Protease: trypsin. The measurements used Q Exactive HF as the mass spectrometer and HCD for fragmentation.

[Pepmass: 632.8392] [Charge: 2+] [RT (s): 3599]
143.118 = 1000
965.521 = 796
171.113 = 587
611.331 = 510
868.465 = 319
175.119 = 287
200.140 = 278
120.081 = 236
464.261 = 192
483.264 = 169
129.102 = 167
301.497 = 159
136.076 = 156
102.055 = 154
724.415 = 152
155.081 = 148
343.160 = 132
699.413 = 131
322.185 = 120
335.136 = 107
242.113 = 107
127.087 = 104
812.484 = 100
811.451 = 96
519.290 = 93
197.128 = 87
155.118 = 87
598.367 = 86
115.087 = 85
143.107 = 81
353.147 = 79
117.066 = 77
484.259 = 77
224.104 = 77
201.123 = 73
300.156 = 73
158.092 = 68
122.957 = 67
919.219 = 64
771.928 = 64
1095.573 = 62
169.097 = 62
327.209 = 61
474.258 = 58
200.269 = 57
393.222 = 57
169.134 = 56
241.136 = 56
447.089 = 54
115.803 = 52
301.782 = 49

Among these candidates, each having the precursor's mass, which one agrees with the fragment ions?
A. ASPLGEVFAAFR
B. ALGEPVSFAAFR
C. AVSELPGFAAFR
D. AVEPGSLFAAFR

Candidate D. Per candidate, the matched b and y ions number 5 for A, 5 for B, 6 for C and 12 for D.

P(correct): 99%
Fragment matches: 143.118 a2; 965.521 y9; 171.113 b2; 611.331 y5; 868.465 y8; 175.119 y1; 120.081 imm. F; 464.261 y4; 483.264 y9 2+; 102.055 imm. E; 724.415 y6; 155.081 int PG; 322.185 y2; 242.113 int PGS; 127.087 int PG-CO; 811.451 y7; 224.104 int PGS-H2O; 201.123 int SL; 300.156 b3; 158.092 y1-NH3; 474.258 y9-H2O 2+; 393.222 y3